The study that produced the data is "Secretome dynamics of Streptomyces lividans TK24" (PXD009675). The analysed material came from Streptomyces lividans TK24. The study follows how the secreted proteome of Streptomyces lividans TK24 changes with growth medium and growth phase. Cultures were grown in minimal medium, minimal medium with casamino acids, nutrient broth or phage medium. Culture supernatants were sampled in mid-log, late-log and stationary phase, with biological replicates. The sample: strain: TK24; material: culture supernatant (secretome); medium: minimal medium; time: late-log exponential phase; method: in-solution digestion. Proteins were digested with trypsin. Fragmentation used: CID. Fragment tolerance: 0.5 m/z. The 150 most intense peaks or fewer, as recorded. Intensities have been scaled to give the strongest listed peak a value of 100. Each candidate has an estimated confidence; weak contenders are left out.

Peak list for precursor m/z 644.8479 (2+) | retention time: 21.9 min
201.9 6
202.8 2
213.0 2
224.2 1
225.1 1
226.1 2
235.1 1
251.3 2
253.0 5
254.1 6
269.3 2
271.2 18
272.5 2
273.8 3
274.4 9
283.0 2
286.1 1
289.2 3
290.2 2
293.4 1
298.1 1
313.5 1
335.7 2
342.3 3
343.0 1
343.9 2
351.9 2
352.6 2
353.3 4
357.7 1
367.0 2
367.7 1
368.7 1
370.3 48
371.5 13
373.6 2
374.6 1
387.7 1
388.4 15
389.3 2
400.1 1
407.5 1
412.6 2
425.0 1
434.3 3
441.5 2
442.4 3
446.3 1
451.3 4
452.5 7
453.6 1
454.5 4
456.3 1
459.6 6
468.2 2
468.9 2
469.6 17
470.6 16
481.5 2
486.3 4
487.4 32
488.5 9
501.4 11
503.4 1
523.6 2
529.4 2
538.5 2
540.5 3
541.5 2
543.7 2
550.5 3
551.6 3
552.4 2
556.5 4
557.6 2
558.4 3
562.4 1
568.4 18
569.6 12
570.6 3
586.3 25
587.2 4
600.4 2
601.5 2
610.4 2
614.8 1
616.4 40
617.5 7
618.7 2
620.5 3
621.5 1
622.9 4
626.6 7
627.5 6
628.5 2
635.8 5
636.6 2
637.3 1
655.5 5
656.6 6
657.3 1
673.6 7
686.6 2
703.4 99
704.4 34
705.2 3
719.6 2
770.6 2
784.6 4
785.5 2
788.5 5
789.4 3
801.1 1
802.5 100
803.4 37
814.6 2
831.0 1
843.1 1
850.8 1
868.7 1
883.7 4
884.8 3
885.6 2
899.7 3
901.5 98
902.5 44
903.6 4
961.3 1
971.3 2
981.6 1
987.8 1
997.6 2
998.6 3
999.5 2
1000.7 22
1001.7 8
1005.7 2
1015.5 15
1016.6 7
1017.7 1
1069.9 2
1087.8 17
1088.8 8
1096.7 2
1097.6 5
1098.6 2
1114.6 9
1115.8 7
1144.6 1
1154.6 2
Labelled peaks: 802.5 y7, 703.4 y6, 901.5 y8, 370.3 b4-H2O or y3-NH3, 616.4 y5, 803.4 y7 iso1, 704.4 y6 iso1, 487.4 b5, 586.3 b6, 1000.7 y9, 271.2 b3-H2O, 568.4 b6-H2O, 1087.8 y10, 1015.5 b10, 388.4 b4, 501.4 y4, 274.4 y2, 1114.6 b11, 488.5 b5 iso1, 1001.7 y9 iso1, 1088.8 y10 iso1, 1115.8 b11 iso1, 1016.6 b10 iso1, 617.5 y5 iso1, 655.5 b7-H2O, 1097.6 b11-NH3, 788.5 b8, 587.2 b6 iso1, 784.6 y7-H2O, 998.6 b10-NH3, 789.4 b8 iso1, 289.2 b3, 999.5 b10-NH3 iso1, 389.3 b4 iso1, 1098.6 b11-NH3 iso1
Interpretation: NSSVVVSDNLVR (confidence 0.99)
PTMs: none
Formula: C53H93N17O20
Explained intensity: 67%
Protein: Carbohydrate-binding/sugar hydrolysis domain-containing protein (SLIV_06340, A0ABM5QWX7)
Position in protein: 353-364
Observed mass: 1287.681 Da